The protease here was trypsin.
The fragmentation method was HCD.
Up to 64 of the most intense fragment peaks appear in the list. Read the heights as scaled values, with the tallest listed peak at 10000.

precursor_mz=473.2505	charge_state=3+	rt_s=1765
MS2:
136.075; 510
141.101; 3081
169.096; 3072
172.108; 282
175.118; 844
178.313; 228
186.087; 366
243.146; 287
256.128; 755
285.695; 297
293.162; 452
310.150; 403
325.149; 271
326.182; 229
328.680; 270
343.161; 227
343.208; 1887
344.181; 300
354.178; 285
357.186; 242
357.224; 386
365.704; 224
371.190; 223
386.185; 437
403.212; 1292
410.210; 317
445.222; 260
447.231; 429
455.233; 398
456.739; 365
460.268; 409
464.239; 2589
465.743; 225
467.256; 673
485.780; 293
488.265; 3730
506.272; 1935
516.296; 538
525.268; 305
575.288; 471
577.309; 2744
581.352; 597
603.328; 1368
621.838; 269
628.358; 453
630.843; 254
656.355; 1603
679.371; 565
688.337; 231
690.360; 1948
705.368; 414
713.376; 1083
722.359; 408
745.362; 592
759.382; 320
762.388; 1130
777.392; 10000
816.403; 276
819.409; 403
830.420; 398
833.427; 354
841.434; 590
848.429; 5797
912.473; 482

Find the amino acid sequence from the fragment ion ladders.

The 3+ precursor at m/z 473.2505 corresponds to a neutral mass of 1416.730 Da.

In the y series, reading runs from the C-terminus and begins at water plus a proton (19.018):
y1 175.118: +156.100 = R
y3 343.208: +168.090 = a gap, perhaps A + P
y4 506.272: +163.064 = Y
y5 577.309: +71.037 = A
y6 705.368: +128.059 = Q
y7 762.388: +57.020 = G
y8 833.427: +71.039 = A
End of the y ladder to MH+: 584.31 = an open gap

b ladder (N-terminus first), start = proton (1.007):
b? 357.224: +356.217 = an open gap
b? 488.265: +131.041 = M
b? 656.355: +168.090 = a gap, perhaps A + P
b? 713.376: +57.021 = G
b? 841.434: +128.058 = Q
b? 912.473: +71.039 = A

Across the two ladders, b 488.265 to the complement of y 833.427: 97.05 = P

These singly charged ions give only part of the sequence: [356.217]MPAGQAY[168.090]R.

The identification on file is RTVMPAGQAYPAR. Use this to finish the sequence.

The gap of 356.217 is RTV, calculated 356.217.
The gap of 168.090 is PA, calculated 168.090.
Calculated mass 1416.730 Da; observed 1416.730 Da.

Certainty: 99%
Peak identities: 175.118 y1 | 343.208 y3 | 172.108 y3^2 | 506.272 y4 | 577.309 y5 | 705.368 y6 | 762.388 y7 | 833.427 y8 | 465.743 y9^2 | 357.224 b3 | 488.265 b4 | 293.162 b5^2 | 656.355 b6 | 328.680 b6^2 | 713.376 b7 | 841.434 b8 | 912.473 b9 | 456.739 b9^2 | 326.182 y3-NH3 | 688.337 y6-NH3 | 745.362 y7-NH3 | 816.403 y8-NH3 | 460.268 a4 | 628.358 a6 | 354.178 int PAGQ | 136.075 Imm-Y
Likely interfering peptide: RRATLPFQASNR [z=3] - 447.231 y4 | 575.288 y5 | 722.359 y6 | 819.409 y7